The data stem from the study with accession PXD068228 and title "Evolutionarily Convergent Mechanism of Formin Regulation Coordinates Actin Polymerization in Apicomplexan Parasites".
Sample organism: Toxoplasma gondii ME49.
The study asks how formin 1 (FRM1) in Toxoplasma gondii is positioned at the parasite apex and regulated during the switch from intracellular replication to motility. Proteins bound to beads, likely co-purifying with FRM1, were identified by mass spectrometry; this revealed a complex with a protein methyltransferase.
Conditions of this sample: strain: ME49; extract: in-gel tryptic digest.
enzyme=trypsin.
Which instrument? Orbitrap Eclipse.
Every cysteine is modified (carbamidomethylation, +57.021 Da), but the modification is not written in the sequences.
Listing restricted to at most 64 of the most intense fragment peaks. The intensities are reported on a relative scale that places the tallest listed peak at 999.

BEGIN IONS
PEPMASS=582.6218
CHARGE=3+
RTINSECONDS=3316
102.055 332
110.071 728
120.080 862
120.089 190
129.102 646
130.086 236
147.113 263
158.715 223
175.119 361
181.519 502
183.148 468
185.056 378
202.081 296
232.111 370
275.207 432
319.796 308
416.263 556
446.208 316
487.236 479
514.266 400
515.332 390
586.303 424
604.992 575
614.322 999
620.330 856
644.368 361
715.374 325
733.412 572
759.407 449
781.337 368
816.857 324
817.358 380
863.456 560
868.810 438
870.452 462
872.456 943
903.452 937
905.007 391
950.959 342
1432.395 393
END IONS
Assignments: {"y1 +R": 175.119, "y3 +LQ": 416.263, "y4 +V": 515.332, "y5 +E": 644.368, "y6 +D": 759.407, "y8 +SG": 903.452, "b4": 487.236, "b5 +V": 586.303, "a2": 232.111, "Imm-E": 102.055}
Rank 1: CVVQVEQSGDEVLQR
Probability correct: 99%
Mods: only the fixed ones
Elemental formula: C71H120N22O27S
Error: +1.2 ppm
Explained intensity: 25%
Backbone bonds with an ion: 8 of 14
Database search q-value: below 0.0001
From protein: Glyceraldehyde-3-phosphate dehydrogenase GAPDH2 (GAPDH2, A0A125YM60)
Taxon: Toxoplasma gondii
Observed mass: 1744.844 Da
Order taken from the database: C1-Q4, E6-Q7, S8-G9, L13-Q14